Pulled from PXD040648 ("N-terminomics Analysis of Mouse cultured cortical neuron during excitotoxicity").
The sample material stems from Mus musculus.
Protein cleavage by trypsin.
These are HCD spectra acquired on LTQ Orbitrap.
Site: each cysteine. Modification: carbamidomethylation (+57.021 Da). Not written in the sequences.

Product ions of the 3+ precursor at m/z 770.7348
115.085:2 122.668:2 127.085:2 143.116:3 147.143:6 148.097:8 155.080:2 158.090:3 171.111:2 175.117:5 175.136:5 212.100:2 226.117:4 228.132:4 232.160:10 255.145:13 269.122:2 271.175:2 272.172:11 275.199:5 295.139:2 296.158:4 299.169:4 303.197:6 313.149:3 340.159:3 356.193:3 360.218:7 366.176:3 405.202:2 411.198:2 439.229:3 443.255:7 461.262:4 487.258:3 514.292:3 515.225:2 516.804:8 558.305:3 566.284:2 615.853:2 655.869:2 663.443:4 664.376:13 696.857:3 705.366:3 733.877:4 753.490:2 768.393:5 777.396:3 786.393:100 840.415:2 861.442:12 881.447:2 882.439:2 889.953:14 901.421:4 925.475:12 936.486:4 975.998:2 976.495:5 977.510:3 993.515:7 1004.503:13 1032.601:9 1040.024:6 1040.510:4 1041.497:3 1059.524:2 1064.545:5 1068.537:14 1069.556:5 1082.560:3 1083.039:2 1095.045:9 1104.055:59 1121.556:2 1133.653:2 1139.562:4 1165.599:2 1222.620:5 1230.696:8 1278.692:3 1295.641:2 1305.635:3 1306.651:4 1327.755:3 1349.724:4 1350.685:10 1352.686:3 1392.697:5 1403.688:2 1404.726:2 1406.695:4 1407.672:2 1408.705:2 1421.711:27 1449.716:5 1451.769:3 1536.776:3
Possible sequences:
1) [Dimethyl:2H(4)]-AAGAGTAGPASGPGVVRDPMASQPR: 90%
Modifications: a deuterated dimethyl label on the N-terminus
Precursor error: -1.0 ppm
Bond coverage: 17 of 24
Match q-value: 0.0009
Species: Mus musculus
Observed mass: 2309.183 Da
Matched peaks: 786.393 (y7); 1104.055 (y24^2); 1068.537 (b24^2); 889.953 (y18^2); 255.145 (y2-NH3); 1004.503 (y21^2); 925.475 (y19^2); 861.442 (y17^2); 272.172 (y2); 232.160 (b3); 1095.045 (y24-H2O^2); 360.218 (b5); 443.255 (b6-H2O); 303.197 (b4); 147.143 (a2); 1040.024 (y22^2); 1449.716 (y14-NH3); 175.117 (y1); 175.136 (b2); 976.495 (y20^2 iso1); 1392.697 (y13-NH3); 275.199 (a4); 1139.562 (y10-NH3); 733.877 (y14^2); 901.421 (y8); 461.262 (b6); 226.117 (internal QP); 487.258 (y4); 705.366 (y13^2); 1536.776 (y15-NH3); 514.292 (b7-H2O); 313.149 (internal SQP); 777.396 (y15^2); 696.857 (y13-NH3^2); 158.090 (y1-NH3); 558.305 (y5); 881.447 (y18-NH3^2); 975.998 (y20^2); 1295.641 (y12-NH3); 155.080 (internal GP); 127.085 (internal GP-CO); 515.225 (internal PMASQ); 295.139 (internal SQP-H2O)